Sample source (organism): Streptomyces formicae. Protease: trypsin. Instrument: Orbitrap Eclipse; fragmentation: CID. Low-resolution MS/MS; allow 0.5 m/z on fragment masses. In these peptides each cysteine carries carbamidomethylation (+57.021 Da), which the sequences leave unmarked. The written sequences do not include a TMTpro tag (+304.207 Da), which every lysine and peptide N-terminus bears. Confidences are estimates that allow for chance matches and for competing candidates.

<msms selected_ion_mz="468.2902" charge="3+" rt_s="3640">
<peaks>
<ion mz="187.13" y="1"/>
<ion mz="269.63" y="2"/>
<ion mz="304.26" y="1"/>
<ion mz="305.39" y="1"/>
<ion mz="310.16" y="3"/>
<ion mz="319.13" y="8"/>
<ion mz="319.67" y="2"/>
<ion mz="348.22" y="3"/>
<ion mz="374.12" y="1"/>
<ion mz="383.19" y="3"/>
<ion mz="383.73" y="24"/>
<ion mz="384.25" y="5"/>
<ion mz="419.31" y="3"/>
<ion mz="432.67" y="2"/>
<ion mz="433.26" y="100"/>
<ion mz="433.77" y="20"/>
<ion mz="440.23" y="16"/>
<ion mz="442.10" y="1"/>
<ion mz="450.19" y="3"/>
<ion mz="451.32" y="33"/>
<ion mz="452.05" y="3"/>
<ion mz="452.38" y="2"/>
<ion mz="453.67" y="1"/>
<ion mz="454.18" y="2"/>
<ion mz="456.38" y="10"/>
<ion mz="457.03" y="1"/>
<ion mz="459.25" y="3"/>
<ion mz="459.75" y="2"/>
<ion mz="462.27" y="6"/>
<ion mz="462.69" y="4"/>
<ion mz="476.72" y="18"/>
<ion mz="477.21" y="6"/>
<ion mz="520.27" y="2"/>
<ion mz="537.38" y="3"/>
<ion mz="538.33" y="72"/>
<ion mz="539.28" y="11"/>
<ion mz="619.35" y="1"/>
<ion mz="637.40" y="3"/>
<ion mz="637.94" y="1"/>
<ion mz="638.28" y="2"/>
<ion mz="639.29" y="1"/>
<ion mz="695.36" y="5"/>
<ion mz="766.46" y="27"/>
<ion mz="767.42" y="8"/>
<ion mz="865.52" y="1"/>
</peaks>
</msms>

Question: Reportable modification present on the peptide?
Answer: Nope.

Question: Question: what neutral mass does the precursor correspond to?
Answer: From (m/z − 1.00728) × 3 we get 1401.849 Da.

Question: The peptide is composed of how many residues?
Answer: Residues: 8.

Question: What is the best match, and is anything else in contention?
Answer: GIYGAVSK
Confidence in the match: 99%

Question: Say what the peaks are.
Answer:
- 451.32: y1
- 538.33: y2
- 269.63: y2 2+
- 637.40: y3
- 383.19: y5 2+
- 695.36: b4
- 348.22: b4 2+
- 766.46: b5
- 865.52: b6
- 476.72: b7 2+
- 433.26: b6 2+ or y1-H2O
- 539.28: y2 M+1
- 767.42: b5 M+1